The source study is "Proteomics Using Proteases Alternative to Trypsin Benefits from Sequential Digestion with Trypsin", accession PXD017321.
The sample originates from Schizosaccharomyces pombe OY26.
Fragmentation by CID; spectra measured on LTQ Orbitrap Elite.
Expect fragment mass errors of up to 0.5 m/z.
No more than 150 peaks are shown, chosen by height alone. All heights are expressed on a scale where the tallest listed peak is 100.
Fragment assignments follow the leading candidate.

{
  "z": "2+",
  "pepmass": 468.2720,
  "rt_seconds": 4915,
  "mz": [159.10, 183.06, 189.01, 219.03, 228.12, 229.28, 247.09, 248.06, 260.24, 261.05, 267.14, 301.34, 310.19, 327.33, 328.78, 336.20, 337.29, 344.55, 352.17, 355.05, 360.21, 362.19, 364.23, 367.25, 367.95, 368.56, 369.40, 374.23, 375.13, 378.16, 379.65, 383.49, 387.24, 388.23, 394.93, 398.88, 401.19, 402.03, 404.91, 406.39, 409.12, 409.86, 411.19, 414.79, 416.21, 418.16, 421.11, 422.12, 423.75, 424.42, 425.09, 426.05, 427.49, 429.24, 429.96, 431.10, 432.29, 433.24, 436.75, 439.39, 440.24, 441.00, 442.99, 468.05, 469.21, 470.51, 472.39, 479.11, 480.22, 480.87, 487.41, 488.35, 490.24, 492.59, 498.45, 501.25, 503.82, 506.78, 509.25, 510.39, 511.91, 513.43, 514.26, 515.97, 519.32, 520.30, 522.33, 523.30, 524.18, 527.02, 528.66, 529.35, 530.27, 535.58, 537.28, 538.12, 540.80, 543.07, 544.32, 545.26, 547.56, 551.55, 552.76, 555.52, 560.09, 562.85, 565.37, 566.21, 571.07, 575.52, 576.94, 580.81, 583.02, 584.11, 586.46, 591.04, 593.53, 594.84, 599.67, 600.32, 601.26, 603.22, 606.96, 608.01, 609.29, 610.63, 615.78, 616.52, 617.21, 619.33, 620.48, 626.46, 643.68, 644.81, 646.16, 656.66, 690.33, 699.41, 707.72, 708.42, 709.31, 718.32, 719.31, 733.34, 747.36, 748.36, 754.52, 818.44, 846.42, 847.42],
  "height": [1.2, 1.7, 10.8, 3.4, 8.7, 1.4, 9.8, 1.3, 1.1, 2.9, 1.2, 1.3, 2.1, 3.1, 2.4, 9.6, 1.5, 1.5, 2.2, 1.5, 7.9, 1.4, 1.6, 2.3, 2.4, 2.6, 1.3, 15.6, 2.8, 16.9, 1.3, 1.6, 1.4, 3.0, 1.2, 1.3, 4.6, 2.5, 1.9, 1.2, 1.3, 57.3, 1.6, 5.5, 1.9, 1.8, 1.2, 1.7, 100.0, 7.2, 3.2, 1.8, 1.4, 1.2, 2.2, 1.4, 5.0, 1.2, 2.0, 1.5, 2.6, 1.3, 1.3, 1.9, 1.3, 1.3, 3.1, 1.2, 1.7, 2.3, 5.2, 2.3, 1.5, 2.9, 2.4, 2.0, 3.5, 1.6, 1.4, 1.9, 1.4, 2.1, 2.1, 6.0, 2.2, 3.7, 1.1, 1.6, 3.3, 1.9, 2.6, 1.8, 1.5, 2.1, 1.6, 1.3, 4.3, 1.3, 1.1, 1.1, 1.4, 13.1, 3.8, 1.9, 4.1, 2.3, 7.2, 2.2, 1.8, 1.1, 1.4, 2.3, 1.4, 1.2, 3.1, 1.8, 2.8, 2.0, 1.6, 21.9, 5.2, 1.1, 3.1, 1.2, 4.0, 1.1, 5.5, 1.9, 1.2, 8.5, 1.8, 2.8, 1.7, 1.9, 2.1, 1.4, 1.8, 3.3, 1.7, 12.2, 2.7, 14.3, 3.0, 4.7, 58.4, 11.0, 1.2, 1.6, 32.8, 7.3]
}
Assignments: 189.01 = y2; 228.12 = b2; 310.19 = b3-17; 336.20 = y3; 374.23 = b6^2; 423.75 = b7^2; 600.32 = b5; 601.26 = b5 iso1; 609.29 = y5; 708.42 = y6; 709.31 = y6 iso1; 747.36 = b6; 748.36 = b6 iso1; 846.42 = b7; 847.42 = b7 iso1
Sequence: VKVC[Carbamidomethyl]LFVA
Estimated probability: 0.99
Modifications: carbamidomethylation on C4
Formula: C44H74N10O10S
Theoretical neutral mass: 934.5310 Da
Mass error: -1.7 ppm
Bonds covered: 5 of 7
Protein's organism: Schizosaccharomyces pombe
Neutral mass: 934.529 Da